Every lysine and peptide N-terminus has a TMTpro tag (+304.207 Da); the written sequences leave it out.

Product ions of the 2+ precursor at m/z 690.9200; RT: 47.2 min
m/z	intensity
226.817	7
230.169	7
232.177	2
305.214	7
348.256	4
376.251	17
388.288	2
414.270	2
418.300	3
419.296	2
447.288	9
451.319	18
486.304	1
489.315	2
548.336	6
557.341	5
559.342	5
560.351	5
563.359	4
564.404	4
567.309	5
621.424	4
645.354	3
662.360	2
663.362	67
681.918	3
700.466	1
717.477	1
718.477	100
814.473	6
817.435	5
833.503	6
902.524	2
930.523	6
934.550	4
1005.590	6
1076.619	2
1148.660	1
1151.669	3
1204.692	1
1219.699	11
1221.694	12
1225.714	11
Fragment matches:
- 305.214: tag ion
- 348.256: a1
- 376.251: b1
- 419.296: a2
- 447.288: b2
- 451.319: y1
- 548.336: b3
- 564.404: y2
- 621.424: y3
- 645.354: b4-H2O
- 663.362: b4
- 681.918: precursor-H2O(2+)
- 700.466: y4-H2O
- 718.477: y4
- 817.435: b6
- 833.503: y5
- 902.524: a7
- 930.523: b7
- 934.550: y6
- 1005.590: y7
Putative IDs:
1. AATDPGLK - 99%
Modified residues: only the fixed ones; Calculated mass: 1379.8270 Da; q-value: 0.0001; From protein: PLD phosphodiesterase domain-containing protein (Bd3603, Q6MHE6); Protein's organism: Bdellovibrio bacteriovorus

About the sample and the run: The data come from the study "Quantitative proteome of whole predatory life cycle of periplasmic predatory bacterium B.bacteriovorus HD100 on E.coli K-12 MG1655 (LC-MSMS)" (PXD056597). The origin of the sample is Bdellovibrio bacteriovorus HD100. The proteins underwent trypsin digestion. Instrument of acquisition: Orbitrap Fusion Lumos.